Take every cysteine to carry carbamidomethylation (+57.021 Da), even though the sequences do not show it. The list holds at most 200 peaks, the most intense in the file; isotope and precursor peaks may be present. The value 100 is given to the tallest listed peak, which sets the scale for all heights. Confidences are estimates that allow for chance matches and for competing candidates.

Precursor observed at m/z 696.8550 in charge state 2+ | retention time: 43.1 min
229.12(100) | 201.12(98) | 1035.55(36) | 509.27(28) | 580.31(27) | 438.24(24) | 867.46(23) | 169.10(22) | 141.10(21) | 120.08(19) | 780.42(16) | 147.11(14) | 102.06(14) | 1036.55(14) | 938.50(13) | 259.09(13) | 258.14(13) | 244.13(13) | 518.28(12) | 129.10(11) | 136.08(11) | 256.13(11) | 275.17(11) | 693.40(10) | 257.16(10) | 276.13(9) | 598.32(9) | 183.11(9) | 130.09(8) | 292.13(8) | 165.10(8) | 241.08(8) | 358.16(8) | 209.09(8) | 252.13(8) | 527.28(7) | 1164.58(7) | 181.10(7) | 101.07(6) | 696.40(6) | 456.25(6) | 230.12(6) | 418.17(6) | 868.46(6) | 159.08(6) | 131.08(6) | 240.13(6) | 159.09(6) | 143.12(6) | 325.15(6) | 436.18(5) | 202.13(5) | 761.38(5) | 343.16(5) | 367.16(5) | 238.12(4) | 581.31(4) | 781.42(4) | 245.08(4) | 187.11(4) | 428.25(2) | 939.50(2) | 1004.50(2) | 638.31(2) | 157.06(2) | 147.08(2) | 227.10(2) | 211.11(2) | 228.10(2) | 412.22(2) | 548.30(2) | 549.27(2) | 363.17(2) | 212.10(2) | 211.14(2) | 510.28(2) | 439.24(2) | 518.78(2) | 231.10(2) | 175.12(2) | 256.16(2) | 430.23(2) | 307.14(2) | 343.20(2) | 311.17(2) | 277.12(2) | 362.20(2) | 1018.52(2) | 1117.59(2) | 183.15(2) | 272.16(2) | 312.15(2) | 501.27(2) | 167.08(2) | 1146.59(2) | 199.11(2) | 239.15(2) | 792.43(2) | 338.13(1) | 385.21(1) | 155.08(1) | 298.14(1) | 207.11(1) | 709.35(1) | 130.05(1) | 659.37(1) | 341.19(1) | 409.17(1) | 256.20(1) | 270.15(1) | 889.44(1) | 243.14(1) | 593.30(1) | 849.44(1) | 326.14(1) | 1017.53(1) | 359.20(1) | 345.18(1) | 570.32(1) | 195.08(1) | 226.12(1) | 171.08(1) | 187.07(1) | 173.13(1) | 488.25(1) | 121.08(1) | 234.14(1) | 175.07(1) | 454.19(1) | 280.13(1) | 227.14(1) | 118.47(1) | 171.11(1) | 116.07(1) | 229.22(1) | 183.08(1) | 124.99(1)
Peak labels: 147.11 [y1+ +K], 275.17 [y2+ +Q], 438.24 [y3+ +Y], 509.27 [y4+ +A], 580.31 [y5+ +A], 693.40 [y6+ +L], 780.42 [y7+ +S], 867.46 [y8+ +S], 938.50 [y9+ +A], 1035.55 [y10+ +P], 518.28 [y10++], 229.12 [b2+ +VE], 358.16 [b3+ +E], 129.10 [y1-H2O+], 130.09 [y1-NH3+], 257.16 [y2-H2O+], 258.14 [y2-NH3+], 849.44 [y8-H2O+], 1017.53 [y10-H2O+], 1018.52 [y10-NH3+], 1146.59 [y11-H2O+], 638.31 [y12-H2O++], 211.11 [b2-H2O+], 201.12 [a2+], 131.08 [int(AS-CO)], 141.10 [int(PA-CO)], 147.08 [int(SS-CO)], 157.06 [int(SS-H2O)], 159.08 [int(AS)], 169.10 [int(PA)], 175.07 [int(SS)], 199.11 [int(EP-CO)], 209.09 [int(EP-H2O)], 227.10 [int(EP)], 231.10 [int(EE-CO)], 238.12 [int(PAS-H2O)], 241.08 [int(EE-H2O)], 256.13 [int(PAS)], 259.09 [int(EE)], 272.16 [int(SLA)], 280.13 [int(EPA-H2O)], 292.13 [int(YQ)], 298.14 [int(EPA)], 343.16 [int(PASS)], 343.20 [int(SLAA)], 363.17 [int(AYQ)], 456.25 [int(PASSL)], 527.28 [int(PASSLA)], 101.07 [immonium Q], 102.06 [immonium E], 136.08 [immonium Y], 202.13 [a2+ M+1], 230.12 [b2+ M+1], 510.28 [y4+ M+1], 518.78 [y10++ M+1], 581.31 [y5+ M+1], 781.42 [y7+ M+1], 868.46 [y8+ M+1], 939.50 [y9+ M+1], 1036.55 [y10+ M+1]
Leading candidate: VEEPASSLAAYQK (0.99)
Modified residues: none
Molecular formula: C61H97N15O22
Theoretical neutral mass: 1391.6933 Da
Mass error: +1.6 ppm
Explained intensity: 75%
Source protein: Ankyrin 3 (ANK3, A0ABI7YPN3)
Protein positions: 4406-4418
Protein's organism: Felis catus
Order not fixed by the main ion series: V1-E2

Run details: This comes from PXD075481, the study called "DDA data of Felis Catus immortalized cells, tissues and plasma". The sample was obtained from Felis catus. The sample: material: brain tissue; health: healthy. The digesting enzyme was trypsin. Precursors were fragmented using HCD; instrument: Q Exactive HF.